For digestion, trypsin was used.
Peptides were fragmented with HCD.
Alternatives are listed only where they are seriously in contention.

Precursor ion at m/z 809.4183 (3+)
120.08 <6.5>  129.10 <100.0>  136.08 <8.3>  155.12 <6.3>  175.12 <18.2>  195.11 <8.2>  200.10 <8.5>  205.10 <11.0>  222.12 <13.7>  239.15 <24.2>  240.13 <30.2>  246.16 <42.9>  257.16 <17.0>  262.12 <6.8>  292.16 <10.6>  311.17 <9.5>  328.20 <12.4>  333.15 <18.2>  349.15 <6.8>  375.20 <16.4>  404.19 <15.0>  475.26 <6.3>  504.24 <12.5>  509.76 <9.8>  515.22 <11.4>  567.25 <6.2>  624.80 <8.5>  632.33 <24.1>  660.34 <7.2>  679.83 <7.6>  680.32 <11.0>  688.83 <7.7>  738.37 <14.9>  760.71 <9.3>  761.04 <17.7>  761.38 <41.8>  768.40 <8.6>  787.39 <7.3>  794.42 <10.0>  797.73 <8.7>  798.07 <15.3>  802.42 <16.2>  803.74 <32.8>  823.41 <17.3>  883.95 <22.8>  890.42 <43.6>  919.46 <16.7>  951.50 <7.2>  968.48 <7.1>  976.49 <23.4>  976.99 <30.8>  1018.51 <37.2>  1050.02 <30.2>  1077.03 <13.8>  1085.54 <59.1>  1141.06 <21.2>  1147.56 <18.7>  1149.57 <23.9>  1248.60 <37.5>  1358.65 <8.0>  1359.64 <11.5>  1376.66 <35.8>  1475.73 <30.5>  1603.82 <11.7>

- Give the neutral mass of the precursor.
  2425.233 Da, found by subtracting 1.00728 from the m/z and multiplying the difference by 3.

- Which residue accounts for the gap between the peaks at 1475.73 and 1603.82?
  The step is 128.09; lysine (K) has residue mass 128.09 and matches it.

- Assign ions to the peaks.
  - b2-18(2+), 120.08
- immonium Y, 136.08
- y1, 175.12
- QA internal, 200.10
- b2-18, 239.15
- b2-17, 240.13
- y2, 246.16
- b2, 257.16
- FN internal, 262.12
- YK internal, 292.16
- b3-17, 311.17
- b3, 328.20
- AFN internal, 333.15
- NAY internal, 349.15
- y3, 375.20
- AFNA internal, 404.19
- b4, 475.26
- y4, 504.24
- y8(2+), 509.76
- y10(2+), 624.80
- y5, 632.33
- b6, 660.34
- y11-18(2+), 679.83
- y11-17(2+), 680.32
- y11(2+), 688.83
- y12(2+), 738.37
- y6, 761.38
- y13(2+), 802.42
- parent-17(3+), 803.74
- b7, 823.41
- y14(2+), 883.95
- y7, 890.42
- y15(2+), 919.46
- b8, 951.50
- y16(2+), 976.49
- y16(2+) isotope, 976.99
- y8, 1018.51
- y17(2+), 1050.02
- y18-17(2+), 1077.03
- y18(2+), 1085.54
- y19-17(2+), 1141.06
- y9, 1147.56
- y19(2+), 1149.57
- y10, 1248.60
- y11-18, 1358.65
- y11-17, 1359.64
- y11, 1376.66
- y12, 1475.73
- y13, 1603.82

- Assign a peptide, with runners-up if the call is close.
  KQAFNAYKVQTEKEEKEEAR [secure]

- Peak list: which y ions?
  y1, y2, y3, y4, y5, y6, y7, y8, y9, y10, y11, y12, y13, y14, y15, y16, y17, y18 and y19.

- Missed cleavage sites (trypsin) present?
  The enzyme failed to cut after K1, K8, K13 and K16, giving a count of 4.

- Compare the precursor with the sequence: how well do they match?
  Calculated m/z 809.4152 implies an error of +3.8 ppm.